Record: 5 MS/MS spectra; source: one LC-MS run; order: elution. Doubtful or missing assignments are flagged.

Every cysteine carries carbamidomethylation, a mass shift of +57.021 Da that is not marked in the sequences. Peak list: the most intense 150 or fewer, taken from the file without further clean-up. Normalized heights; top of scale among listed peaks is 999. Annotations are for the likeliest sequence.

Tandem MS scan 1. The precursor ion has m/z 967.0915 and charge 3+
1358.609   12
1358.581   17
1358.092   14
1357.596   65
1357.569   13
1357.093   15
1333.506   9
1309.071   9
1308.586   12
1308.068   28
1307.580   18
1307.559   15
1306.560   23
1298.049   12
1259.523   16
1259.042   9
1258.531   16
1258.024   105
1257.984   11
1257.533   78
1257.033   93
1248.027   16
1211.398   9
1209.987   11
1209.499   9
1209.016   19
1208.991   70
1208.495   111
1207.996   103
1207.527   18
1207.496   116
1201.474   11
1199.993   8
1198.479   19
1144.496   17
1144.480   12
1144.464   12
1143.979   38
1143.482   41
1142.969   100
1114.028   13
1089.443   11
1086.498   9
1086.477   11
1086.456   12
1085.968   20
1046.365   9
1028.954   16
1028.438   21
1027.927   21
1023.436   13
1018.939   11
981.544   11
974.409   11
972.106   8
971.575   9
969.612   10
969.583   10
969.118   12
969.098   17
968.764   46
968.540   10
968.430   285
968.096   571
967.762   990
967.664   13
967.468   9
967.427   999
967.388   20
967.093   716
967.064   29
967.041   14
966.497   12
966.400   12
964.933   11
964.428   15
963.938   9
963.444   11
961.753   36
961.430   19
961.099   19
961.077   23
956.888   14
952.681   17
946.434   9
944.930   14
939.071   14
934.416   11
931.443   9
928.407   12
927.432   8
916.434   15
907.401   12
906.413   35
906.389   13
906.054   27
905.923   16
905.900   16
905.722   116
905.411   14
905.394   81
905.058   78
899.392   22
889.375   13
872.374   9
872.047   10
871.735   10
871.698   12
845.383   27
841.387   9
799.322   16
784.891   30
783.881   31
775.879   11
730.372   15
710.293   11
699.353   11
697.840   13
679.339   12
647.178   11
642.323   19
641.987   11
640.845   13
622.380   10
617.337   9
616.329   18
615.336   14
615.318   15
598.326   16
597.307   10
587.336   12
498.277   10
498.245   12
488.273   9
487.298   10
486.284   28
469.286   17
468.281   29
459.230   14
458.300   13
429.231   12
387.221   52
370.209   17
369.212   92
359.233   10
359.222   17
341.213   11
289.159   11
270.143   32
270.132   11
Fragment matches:
642.323 y6
916.434 y8 +HH
697.840 y12^2
783.881 y14^2 +GD
841.387 y15^2 +D
905.923 y16^2 +E
963.444 y17^2 +D
1027.927 y18^2 +E
1142.969 y20^2 +DD
1207.496 y21^2 +E
1257.033 y22^2 +V
1306.560 y23^2 +V
1357.093 y24^2 +T
905.058 y24^3
387.221 b4
486.284 b5 +V
615.336 b6 +E
730.372 b7 +D
845.383 b8 +D
974.409 b9 +E
1089.443 b10 +D
1333.506 b12 +ED
1018.939 y18-H2O^2
1198.479 y21-H2O^2
1248.027 y22-H2O^2
1298.049 y23-NH3^2
270.143 b3-H2O
369.212 b4-H2O
468.281 b5-H2O
587.336 a6
946.434 a9
961.099 precursor-H2O^3
967.093 precursor^3
429.231 int. TVVE
469.286 b5-H2O 13C
905.394 y24^3 13C
905.722 y24^3 13C2
906.054 y24^3 13C3
961.430 precursor-H2O^3 13C
963.938 y17^2 13C
967.427 precursor^3 13C
967.762 precursor^3 13C2
968.096 precursor^3 13C3
1028.438 y18^2 13C
1207.996 y21^2 13C
1208.495 y21^2 13C2
1208.991 y21^2 13C3
1257.533 y22^2 13C
1258.024 y22^2 13C2
1258.531 y22^2 13C3
Top candidate: SVTVVEDDEDEDGDDLLHHHHVSGSR 0.99
Calculated monoisotopic mass: 2898.2652 Da
Precursor error: -4.3 ppm
Intensity explained: 74%
Order not fixed by the main ion series: S1-V2, G13-D14, D15-H18, H21-R26

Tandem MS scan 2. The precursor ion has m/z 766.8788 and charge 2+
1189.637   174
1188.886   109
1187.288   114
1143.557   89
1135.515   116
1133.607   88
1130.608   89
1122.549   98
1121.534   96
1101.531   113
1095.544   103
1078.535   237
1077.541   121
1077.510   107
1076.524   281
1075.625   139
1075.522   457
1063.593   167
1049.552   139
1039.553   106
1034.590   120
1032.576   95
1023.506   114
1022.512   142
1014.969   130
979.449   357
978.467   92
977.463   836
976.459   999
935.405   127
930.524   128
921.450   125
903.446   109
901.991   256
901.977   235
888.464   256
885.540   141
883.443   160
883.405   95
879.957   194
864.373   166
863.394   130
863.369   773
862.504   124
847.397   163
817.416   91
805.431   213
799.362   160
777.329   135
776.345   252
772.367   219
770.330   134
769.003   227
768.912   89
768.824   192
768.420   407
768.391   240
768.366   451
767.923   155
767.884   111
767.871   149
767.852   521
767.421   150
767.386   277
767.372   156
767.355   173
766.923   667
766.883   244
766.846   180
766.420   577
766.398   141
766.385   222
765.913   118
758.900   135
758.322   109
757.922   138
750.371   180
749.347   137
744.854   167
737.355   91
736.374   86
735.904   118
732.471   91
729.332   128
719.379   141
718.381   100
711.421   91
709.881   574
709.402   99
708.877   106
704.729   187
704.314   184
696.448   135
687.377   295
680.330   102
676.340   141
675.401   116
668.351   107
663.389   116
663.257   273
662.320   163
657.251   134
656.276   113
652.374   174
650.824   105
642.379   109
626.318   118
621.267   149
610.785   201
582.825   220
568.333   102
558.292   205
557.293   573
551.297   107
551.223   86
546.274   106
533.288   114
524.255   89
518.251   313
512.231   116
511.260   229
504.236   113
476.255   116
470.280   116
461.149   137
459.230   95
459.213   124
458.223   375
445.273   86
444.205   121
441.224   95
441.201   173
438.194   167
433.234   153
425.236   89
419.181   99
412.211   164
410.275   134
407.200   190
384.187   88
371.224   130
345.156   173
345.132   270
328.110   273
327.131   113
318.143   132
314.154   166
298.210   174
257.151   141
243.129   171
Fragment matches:
419.181 y3 +DER
663.257 y5 +ED
776.345 y6 +L
863.369 y7 +S
976.459 y8 +L
1075.522 y9 +V
458.223 b4
557.293 b5 +V
758.322 y6-H2O
650.824 y11-NH3^2
327.131 b3-H2O
328.110 b3-NH3
441.201 b4-NH3
652.374 b6-H2O
459.230 b4 13C
558.292 b5 13C
864.373 y7 13C
977.463 y8 13C
978.467 y8 13C2
1076.524 y9 13C
Top candidate: TNELVLSLEDDER 0.90
Calculated monoisotopic mass: 1531.7366 Da
Precursor error: +4.2 ppm
Intensity explained: 23%
Order not fixed by the main ion series: T1-L4, E9-D10, D11-R13

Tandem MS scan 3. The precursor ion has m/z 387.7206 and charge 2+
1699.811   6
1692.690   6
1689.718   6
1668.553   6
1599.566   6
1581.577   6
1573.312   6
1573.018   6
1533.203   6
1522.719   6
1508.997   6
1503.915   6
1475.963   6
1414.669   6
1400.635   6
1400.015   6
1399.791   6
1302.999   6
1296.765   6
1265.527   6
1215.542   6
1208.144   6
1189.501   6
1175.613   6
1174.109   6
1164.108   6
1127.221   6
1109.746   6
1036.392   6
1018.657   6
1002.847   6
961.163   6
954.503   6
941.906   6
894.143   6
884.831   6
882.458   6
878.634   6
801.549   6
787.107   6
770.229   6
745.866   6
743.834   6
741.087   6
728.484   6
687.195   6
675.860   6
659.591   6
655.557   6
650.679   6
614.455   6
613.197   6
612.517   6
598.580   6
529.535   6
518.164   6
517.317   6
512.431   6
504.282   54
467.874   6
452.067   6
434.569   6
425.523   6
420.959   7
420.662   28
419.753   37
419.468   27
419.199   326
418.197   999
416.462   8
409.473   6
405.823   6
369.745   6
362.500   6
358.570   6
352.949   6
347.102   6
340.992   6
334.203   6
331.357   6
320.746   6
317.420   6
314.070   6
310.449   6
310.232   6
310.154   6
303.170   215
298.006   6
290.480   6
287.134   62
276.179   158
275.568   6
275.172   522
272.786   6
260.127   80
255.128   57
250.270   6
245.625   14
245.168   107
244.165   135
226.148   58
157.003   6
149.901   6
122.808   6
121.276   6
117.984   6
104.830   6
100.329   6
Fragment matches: nothing assigned
Top candidate: none found

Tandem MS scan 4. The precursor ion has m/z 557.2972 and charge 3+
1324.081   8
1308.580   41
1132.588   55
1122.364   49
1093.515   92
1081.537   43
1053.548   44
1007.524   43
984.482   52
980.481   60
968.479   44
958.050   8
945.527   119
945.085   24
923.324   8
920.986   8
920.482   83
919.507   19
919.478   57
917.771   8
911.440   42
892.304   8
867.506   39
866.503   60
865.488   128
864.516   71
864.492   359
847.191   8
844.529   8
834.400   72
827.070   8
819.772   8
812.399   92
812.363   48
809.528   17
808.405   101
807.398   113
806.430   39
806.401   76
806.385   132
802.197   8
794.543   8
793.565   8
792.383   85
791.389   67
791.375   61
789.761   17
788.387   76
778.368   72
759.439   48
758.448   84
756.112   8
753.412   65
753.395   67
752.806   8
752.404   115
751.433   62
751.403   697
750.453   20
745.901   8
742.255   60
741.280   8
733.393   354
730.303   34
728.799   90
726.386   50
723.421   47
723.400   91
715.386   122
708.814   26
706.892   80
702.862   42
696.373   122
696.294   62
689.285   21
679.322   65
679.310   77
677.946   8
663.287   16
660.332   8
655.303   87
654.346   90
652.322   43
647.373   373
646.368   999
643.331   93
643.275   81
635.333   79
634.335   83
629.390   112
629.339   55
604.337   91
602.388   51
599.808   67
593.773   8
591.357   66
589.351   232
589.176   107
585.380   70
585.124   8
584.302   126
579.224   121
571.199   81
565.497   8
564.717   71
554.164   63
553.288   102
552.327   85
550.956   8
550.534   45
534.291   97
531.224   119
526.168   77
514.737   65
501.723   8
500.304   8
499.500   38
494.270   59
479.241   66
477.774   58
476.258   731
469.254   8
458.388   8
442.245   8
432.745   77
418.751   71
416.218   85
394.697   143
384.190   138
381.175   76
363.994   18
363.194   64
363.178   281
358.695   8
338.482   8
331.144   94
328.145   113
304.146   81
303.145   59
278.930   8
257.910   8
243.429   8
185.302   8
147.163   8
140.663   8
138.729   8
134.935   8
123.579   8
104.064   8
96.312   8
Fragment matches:
363.178 y3 +GMR
476.258 y4 +L
589.351 y5 +I
646.368 y6 +G
806.401 y7 +C
919.478 y8 +L
494.270 b5
751.403 b8 +GTV
864.492 b9 +L
432.745 b9^2
1081.537 b11 +CG
654.346 b13^2 +IL
629.339 y6-NH3
634.335 b7-H2O
733.393 b8-H2O
1053.548 a11
647.373 y6 13C
752.404 b8 13C
753.412 b8 13C2
865.488 b9 13C
Top candidate: VGVHTGTVLCGILGMR 0.90
Calculated monoisotopic mass: 1668.8804 Da
Precursor error: -6.3 ppm
Intensity explained: 43%
Order not fixed by the main ion series: V1-T5, G6-V8, G14-R16

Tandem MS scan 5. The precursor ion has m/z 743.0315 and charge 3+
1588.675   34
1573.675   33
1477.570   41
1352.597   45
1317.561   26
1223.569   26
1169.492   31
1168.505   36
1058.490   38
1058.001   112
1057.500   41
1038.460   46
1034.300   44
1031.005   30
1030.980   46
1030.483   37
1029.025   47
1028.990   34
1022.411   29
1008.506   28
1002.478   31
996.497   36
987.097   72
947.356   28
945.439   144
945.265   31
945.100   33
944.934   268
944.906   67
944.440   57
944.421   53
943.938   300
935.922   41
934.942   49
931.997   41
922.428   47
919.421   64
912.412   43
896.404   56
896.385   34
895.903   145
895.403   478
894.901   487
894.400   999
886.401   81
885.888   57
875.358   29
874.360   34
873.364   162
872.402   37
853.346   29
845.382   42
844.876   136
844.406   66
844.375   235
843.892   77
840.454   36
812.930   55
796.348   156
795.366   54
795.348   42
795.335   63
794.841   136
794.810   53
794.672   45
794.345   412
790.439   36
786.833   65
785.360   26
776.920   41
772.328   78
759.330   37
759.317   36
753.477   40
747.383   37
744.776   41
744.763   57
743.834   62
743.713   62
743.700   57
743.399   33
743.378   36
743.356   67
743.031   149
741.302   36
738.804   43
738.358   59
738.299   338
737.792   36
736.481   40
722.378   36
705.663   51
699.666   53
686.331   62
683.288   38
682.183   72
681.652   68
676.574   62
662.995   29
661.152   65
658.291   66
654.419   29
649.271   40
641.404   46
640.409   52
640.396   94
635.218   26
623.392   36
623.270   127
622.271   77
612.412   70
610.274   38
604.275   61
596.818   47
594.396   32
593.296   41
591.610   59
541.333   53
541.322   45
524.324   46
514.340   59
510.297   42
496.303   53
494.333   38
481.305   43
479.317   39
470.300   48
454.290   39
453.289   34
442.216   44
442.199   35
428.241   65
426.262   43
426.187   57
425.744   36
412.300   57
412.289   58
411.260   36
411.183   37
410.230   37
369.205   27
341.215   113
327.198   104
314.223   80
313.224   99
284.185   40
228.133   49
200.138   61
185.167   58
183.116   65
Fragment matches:
622.271 y5
759.317 y6 +H
873.364 y7 +N
737.792 y11^2
794.345 y12^2 +L
894.400 y14^2 +TV
943.938 y15^2 +V
1028.990 y17^2 +GL
686.331 y17^3
1057.500 y18^2 +G
228.133 b3 +LGG
341.215 b4 +L
541.333 b6 +VT
640.409 b7 +V
753.477 b8 +L
741.302 y6-H2O
649.271 y10-NH3^2
885.888 y14-NH3^2
934.942 y15-H2O^2
200.138 a3
313.224 a4
743.031 precursor^3
794.841 y12^2 13C
795.348 y12^2 13C2
874.360 y7 13C
875.358 y7 13C2
894.901 y14^2 13C
895.403 y14^2 13C2
895.903 y14^2 13C3
944.440 y15^2 13C
Top candidate: LGGLVTVLCFFFNHGECTR 0.99
Calculated monoisotopic mass: 2226.0714 Da
Precursor error: +0.6 ppm
Intensity explained: 39%
Order not fixed by the main ion series: C9-F12, G15-R19

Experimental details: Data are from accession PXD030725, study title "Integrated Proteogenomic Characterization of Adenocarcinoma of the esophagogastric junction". The analysed material came from Homo sapiens. The protein sample was treated with trypsin for digestion. Instrument: autoflex.